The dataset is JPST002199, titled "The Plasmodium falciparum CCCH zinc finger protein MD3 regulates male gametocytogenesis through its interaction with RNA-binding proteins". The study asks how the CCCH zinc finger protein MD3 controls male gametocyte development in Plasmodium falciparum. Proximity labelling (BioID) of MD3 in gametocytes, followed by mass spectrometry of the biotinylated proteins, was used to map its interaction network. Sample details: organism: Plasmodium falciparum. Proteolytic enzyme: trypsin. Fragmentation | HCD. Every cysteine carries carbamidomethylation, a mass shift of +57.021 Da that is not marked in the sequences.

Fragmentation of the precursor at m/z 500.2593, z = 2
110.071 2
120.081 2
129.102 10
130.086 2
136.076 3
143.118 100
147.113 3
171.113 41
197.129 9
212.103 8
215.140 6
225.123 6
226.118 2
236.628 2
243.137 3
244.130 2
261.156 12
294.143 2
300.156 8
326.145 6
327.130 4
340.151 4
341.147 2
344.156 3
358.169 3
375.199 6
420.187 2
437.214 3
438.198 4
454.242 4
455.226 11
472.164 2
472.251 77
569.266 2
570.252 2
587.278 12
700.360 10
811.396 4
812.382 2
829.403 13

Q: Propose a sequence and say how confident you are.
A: GLELDPNNK, very high, 99%

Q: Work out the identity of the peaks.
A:
147.11	y1
261.16	y2
375.20	y3
472.25	y4
236.63	y4^2
587.28	y5
294.14	y5^2
700.36	y6
829.40	y7
171.11	b2
300.16	b3
129.10	y1-18
130.09	y1-17
244.13	y2-17
358.17	y3-17
454.24	y4-18
455.23	y4-17
569.27	y5-18
570.25	y5-17
811.40	y7-18
812.38	y7-17
143.12	a2
212.10	internal PN
326.15	internal PNN
327.13	internal DPN

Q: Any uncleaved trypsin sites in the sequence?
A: Count: 0.